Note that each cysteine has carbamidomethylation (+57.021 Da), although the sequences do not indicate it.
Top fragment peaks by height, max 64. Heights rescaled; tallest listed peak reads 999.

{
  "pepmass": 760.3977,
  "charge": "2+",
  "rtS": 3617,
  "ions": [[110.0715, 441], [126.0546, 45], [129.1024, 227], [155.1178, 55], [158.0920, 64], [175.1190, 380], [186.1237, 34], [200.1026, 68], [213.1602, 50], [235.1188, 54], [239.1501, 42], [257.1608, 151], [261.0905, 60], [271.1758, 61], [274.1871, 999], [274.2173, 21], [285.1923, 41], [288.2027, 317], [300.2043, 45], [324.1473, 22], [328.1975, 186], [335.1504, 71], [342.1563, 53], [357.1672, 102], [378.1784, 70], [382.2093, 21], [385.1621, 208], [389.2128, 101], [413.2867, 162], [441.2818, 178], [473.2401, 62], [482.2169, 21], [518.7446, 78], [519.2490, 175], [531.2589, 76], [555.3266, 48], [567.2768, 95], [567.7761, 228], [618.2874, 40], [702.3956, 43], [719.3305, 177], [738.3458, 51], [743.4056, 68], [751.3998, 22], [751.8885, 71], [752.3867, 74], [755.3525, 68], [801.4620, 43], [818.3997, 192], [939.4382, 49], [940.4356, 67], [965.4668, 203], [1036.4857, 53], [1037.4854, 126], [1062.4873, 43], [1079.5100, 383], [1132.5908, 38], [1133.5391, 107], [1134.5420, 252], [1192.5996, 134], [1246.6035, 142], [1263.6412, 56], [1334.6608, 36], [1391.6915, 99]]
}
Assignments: 175.1190 -> y1 | 274.1871 -> y2 | 389.2128 -> y3 | 618.2874 -> y5 | 719.3305 -> y6 | 818.3997 -> y7 | 965.4668 -> y8 | 1079.5100 -> y9 | 1192.5996 -> y10 | 1263.6412 -> y11 | 1334.6608 -> y12 | 1391.6915 -> y13 | 186.1237 -> b2 | 257.1608 -> b3 | 328.1975 -> b4 | 441.2818 -> b5 | 555.3266 -> b6 | 702.3956 -> b7 | 801.4620 -> b8 | 1246.6035 -> b12 | 158.0920 -> y1-NH3 | 1062.4873 -> y9-NH3 | 531.2589 -> y9-H2O++ | 239.1501 -> b3-H2O | 300.2043 -> a4 | 413.2867 -> a5 | 751.8885 -> parent-NH3++ | 200.1026 -> internal GAA | 752.3867 -> parent-NH3++ M+1
Interpretation: KGAAINFVTNDDVR (99%)
Modified residues: none
Theoretical neutral mass: 1518.7791 Da
Mass error: +1.2 ppm
Share of listed intensity explained: 55%
Bonds covered: 12 of 13
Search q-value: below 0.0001
From protein: RNA helicase (NEMVEDRAFT_v1g236625, A7RTJ5)
Residues: 375-388
Taxon: Nematostella vectensis
Residues the ladder does not order: N10-D11

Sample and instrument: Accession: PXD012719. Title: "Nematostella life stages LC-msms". Sample organism: Nematostella vectensis. The digestion used trypsin. Instrument: Q Exactive (fragmentation by HCD).